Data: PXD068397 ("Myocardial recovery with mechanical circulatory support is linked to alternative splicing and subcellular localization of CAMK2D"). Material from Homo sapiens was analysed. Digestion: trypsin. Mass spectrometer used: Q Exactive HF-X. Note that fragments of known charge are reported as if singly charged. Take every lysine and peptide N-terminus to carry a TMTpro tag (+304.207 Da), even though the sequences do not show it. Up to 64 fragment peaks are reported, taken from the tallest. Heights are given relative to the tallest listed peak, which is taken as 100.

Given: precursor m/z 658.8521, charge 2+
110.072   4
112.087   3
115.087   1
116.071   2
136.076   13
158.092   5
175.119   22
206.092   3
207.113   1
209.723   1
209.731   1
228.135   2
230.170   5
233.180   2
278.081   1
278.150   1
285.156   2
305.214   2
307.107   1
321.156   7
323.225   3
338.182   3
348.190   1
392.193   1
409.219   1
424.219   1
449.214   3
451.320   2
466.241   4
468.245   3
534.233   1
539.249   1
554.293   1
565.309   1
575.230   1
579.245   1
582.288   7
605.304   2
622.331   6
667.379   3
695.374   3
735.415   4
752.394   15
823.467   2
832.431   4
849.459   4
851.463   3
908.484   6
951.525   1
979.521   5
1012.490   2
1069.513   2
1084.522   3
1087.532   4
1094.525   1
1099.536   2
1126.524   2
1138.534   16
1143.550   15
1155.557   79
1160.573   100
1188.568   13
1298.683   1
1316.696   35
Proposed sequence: M[+31.9898]NLGVGAYR 0.90
PTMs: dioxidation on M1; Error: +1.3 ppm; Cleavages seen: 8 of 8; Source protein: Aspartate aminotransferase, mitochondrial (GOT2, P00505); Protein's organism: Homo sapiens; Measured neutral mass: 1315.690 Da
Fragment matches:
112.087 immonium R-NH3
136.076 immonium Y
158.092 y1-NH3
175.119 y1
228.135 int. VGA
285.156 int. NLG
305.214 whole tag
321.156 y2-NH3
338.182 y2
392.193 y3-NH3
409.219 y3
449.214 y4-NH3
466.241 y4
468.245 b1
554.293 a2
565.309 y5
582.288 b2
605.304 y6-NH3
622.331 y6
667.379 a3
695.374 b3
735.415 y7
752.394 b4
823.467 a5
832.431 y8-NH3
849.459 y8
851.463 b5
908.484 b6
951.525 a7
979.521 b7
1316.696 p